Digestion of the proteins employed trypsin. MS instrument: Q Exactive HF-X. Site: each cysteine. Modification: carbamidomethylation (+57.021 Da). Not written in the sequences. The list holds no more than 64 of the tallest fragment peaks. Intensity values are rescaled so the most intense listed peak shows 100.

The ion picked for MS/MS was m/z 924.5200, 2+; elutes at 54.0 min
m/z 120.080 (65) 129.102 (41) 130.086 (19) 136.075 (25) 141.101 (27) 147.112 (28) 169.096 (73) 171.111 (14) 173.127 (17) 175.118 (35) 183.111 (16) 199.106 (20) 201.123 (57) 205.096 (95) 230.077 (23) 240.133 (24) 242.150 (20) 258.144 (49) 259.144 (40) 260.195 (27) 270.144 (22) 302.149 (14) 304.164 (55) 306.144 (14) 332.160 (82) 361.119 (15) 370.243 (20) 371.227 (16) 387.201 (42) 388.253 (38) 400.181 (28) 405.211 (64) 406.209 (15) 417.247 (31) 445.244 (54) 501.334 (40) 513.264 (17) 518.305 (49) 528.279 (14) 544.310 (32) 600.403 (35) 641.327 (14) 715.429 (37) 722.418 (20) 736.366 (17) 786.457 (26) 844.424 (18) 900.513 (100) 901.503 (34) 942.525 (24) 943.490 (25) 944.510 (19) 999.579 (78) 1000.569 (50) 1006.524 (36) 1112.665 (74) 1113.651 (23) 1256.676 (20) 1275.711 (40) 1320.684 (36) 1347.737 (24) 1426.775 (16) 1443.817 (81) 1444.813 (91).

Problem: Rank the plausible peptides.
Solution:
- FGVTPAYLVNADVIQIK	99%

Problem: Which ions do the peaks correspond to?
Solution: immonium F (120.080), y1-H2O (129.102), y1-NH3 (130.086), immonium Y (136.075), internal PA-CO (141.101), y1 (147.112), internal PA (169.096), internal TP-CO (171.111), internal VT-CO (173.127), internal VT-H2O (183.111), internal TP (199.106), internal VT (201.123), b2 (205.096), internal GVT-H2O (240.133), internal IQ (242.150), internal GVT (258.144), y2 (260.195), internal TPA (270.144), b3 (304.164), internal PAY (332.160), y3-H2O (370.243), y3-NH3 (371.227), b4-H2O (387.201), y3 (388.253), internal VNAD (400.181), b4 (405.211), internal PAYL (445.244), y4 (501.334), internal PAYLV (544.310), y5 (600.403), y6 (715.429), y13++ (722.418), b7 (736.366), y7 (786.457), y8 (900.513), y9 (999.579), y10 (1112.665), y11 (1275.711), y13-NH3 (1426.775), y13 (1443.817), y13 isotope (1444.813)